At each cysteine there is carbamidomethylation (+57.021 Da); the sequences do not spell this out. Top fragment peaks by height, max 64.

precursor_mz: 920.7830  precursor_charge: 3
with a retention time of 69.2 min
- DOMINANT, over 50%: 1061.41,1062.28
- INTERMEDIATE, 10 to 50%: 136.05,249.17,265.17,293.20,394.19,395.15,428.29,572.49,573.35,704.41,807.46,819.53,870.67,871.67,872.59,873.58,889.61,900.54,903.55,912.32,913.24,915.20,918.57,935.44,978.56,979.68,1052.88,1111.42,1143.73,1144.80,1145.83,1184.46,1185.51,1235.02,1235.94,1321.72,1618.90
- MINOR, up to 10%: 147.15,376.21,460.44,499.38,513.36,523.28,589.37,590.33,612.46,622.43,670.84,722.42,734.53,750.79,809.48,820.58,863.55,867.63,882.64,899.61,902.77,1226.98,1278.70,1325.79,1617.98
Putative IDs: {"YETFVPRPPATNEDPQVDDETLVK": "90%"}
Formula: C122H186N30O43 | Cleavages seen: 10 of 23 | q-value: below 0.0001 | Species: Toxoplasma gondii
Ions assigned: 147.15 y1, 460.44 y4, 589.37 y5, 704.41 y6, 819.53 y7, 918.57 y8, 1143.73 y10, 1061.41 y19²⁺, 1184.46 y21²⁺, 1235.02 y22²⁺, 293.20 b2, 394.19 b3, 1617.98 b14, 809.48 b14²⁺, 900.54 y8-H2O, 376.21 b3-H2O, 523.28 b4-H2O, 622.43 b5-H2O, 265.17 a2, 513.36 a4, 612.46 a5, 572.49 y10²⁺ or y5-NH3, 915.20 p-H2O³⁺, 136.05 imm. Y, 820.58 y7 M+1, 1144.80 y10 M+1

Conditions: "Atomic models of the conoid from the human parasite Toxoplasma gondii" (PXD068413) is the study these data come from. Species sampled: Toxoplasma gondii. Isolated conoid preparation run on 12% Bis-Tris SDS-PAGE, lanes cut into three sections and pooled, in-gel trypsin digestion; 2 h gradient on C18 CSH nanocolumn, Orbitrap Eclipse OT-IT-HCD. The digestion used trypsin. Tandem mass spectra were obtained on Orbitrap Eclipse. Fragments were measured at unit resolution, so match them within 0.5 m/z.